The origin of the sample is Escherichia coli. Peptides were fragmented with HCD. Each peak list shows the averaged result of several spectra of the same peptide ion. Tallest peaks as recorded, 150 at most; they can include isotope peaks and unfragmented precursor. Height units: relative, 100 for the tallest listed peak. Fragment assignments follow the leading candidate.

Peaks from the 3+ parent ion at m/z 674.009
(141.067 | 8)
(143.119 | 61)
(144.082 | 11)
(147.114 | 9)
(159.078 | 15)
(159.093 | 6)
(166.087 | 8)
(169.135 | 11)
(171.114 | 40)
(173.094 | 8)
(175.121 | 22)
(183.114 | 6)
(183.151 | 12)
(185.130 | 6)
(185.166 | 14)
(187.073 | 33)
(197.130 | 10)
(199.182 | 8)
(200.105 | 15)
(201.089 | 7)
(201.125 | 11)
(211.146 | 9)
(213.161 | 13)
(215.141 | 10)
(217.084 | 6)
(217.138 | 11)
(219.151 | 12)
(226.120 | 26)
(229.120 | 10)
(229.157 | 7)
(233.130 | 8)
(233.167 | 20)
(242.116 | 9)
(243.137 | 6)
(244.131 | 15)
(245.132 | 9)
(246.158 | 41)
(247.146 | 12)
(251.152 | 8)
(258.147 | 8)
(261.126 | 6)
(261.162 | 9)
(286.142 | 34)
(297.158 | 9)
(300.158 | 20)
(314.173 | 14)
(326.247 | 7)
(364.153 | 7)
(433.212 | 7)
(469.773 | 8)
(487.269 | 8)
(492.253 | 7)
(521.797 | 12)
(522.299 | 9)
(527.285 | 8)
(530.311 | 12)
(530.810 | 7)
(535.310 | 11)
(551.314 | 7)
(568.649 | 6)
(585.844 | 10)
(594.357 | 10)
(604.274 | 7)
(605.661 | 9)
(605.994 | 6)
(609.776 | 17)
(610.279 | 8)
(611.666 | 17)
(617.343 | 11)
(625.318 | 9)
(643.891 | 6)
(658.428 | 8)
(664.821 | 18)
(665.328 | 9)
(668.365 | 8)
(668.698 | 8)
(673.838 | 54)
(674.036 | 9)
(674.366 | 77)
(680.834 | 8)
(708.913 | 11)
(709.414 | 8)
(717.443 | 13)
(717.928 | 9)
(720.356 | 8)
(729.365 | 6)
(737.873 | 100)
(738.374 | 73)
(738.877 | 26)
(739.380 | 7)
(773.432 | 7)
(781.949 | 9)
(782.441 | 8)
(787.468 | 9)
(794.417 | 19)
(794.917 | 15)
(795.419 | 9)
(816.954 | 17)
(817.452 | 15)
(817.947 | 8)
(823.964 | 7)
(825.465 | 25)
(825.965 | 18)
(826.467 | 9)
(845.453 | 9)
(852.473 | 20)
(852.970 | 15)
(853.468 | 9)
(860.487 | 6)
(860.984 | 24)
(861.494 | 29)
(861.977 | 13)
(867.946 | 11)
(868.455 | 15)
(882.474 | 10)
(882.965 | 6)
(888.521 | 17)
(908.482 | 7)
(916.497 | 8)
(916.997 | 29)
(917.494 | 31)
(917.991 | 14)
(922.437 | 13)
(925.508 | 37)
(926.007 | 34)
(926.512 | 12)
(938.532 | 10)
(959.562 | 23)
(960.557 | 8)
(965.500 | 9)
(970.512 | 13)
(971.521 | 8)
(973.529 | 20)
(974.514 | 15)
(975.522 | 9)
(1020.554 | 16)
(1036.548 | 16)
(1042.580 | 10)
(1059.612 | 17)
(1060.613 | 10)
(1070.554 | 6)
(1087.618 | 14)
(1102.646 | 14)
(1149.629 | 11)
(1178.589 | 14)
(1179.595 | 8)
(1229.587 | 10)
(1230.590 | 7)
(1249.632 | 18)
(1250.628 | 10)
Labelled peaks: 175.121 [y1], 246.158 [y2], 604.274 [y5], 845.453 [y7], 1178.589 [y10], 1249.632 [y11], 625.318 [y11^2+], 737.873 [y13^2+], 794.417 [y14^2+], 867.946 [y15^2+], 187.073 [b2], 286.142 [b3], 433.212 [b4], 680.834 [y12-NH3^2+], 729.365 [y13-NH3^2+], 908.482 [y16-H2O^2+], 159.078 [a2], 258.147 [a3], 297.158 [PQA internal], 738.374 [y13^2+ isotope], 738.877 [y13^2+ 2nd isotope], 739.380 [y13^2+ 3rd isotope], 794.917 [y14^2+ isotope], 795.419 [y14^2+ 2nd isotope], 868.455 [y15^2+ isotope], 1179.595 [y10 isotope], 1250.628 [y11 isotope]
Interpretation: GEVFLPQAGFEKINEDAR - confident, 99%
Modifications: none; Calculated monoisotopic mass: 2019.0062 Da; Bond coverage: 10 of 17; Species: Escherichia coli; Residues the ladder does not order: G1-E2, P6-Q7, G9-E11, K12-I13, N14-D16